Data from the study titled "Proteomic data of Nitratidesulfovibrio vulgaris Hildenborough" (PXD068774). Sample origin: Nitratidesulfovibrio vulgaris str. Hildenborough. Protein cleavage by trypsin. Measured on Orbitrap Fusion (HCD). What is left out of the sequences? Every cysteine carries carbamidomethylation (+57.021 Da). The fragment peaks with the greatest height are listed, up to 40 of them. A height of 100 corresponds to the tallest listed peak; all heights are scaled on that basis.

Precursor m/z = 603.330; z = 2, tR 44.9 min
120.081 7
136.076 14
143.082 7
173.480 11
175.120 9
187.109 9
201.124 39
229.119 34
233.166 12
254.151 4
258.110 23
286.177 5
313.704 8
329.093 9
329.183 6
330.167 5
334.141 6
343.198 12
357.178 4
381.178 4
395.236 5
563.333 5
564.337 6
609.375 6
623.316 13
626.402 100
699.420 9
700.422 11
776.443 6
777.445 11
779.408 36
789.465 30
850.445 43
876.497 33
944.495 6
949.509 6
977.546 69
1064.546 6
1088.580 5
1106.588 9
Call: VETSYPLQIR
Chance of being right: 99%
Lower-ranked matches: none
Modifications: none
Explained intensity: 57%
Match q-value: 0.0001
Observed mass: 1204.645 Da
Annotated peaks:
| m/z | ion |
|---|---|
| 136.076 | imm(Y) |
| 175.120 | y1 |
| 201.124 | a2 |
| 229.119 | b2 |
| 313.704 | y5++ |
| 330.167 | b3 |
| 395.236 | y6++ |
| 609.375 | y5-NH3 |
| 626.402 | y5 |
| 789.465 | y6 |
| 876.497 | y7 |
| 977.546 | y8 |
| 1088.580 | y9-H2O |
| 1106.588 | y9 |
Probable second peptide in the scan: AADVAGVTEFAR (2+), giving b2 143.082, b3 258.110, b4 357.178, y5 623.316, y7 779.408, y8 850.445, y9 949.509, y10 1064.546